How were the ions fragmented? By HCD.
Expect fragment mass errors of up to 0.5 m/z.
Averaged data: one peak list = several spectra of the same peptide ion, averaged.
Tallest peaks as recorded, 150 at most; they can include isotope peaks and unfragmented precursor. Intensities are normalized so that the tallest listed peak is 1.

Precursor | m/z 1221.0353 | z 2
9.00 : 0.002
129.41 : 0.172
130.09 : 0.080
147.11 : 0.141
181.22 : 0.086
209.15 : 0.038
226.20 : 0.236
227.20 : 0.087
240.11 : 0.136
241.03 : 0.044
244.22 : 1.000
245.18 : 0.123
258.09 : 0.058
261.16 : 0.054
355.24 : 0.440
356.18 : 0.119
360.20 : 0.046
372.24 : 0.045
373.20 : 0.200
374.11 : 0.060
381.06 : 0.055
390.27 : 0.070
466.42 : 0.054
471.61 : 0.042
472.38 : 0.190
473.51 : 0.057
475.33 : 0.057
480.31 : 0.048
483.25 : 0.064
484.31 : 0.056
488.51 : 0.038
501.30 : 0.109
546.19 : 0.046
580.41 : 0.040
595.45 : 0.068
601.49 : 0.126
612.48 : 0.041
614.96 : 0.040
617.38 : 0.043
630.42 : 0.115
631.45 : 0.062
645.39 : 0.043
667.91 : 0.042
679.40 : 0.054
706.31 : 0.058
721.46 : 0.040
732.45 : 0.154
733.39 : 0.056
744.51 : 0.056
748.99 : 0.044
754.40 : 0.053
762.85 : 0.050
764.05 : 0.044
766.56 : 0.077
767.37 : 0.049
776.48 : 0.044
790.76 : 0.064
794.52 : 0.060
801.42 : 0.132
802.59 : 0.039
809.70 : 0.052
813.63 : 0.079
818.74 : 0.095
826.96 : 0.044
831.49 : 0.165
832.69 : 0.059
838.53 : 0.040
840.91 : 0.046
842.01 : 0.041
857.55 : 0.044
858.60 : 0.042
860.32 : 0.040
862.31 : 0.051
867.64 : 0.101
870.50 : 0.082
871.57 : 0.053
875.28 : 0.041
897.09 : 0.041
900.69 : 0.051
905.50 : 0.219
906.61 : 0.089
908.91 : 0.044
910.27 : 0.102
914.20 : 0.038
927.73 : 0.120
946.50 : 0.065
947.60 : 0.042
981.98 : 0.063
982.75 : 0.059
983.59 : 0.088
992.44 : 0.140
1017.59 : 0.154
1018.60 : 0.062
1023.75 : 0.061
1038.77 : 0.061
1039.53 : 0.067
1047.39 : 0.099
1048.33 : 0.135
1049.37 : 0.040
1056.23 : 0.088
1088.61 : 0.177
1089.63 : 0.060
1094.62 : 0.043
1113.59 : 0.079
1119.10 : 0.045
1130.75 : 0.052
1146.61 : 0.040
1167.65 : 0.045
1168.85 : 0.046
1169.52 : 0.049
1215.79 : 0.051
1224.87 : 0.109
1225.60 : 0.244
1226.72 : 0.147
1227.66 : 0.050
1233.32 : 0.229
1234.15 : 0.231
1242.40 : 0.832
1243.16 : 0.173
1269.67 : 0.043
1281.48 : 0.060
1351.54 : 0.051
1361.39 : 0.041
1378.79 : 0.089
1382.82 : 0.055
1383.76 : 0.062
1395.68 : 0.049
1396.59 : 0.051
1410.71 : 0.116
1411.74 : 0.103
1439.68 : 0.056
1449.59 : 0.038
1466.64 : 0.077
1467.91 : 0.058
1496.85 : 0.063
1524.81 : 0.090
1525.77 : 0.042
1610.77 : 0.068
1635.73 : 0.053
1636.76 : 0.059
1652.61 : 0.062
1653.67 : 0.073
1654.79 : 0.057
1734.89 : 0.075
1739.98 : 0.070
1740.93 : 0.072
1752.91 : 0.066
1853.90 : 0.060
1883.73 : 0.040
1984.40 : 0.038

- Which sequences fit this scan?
  * SQDQENGGTNGQHAADVMEVEPK: 99%

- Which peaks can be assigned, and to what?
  {"147.11": "y1", "244.22": "y2", "373.20": "y3", "472.38": "y4", "601.49": "y5", "732.45": "y6", "831.49": "y7", "946.50": "y8", "1017.59": "y9", "1088.61": "y10", "1225.60": "y11", "1410.71": "y13", "1524.81": "y14", "1739.98": "y17", "870.50": "y17(2+)", "1853.90": "y18", "927.73": "y18(2+)", "1056.23": "y20(2+)", "1113.59": "y21(2+)", "1610.77": "b16", "130.09": "y1-NH3", "226.20": "y2-H2O", "355.24": "y3-H2O", "356.18": "y3-H2O iso1", "374.11": "y3 iso1", "473.51": "y4 iso1", "733.39": "y6 iso1", "947.60": "y8 iso1", "1018.60": "y9 iso1", "1089.63": "y10 iso1", "1226.72": "y11 iso1", "1411.74": "y13 iso1", "1525.77": "y14 iso1", "1740.93": "y17 iso1"}

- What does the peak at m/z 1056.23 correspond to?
  m/z 1056.23 represents y20(2+), namely the last 20 residues (QENGGTNGQHAADVMEVEPK), charge 2+.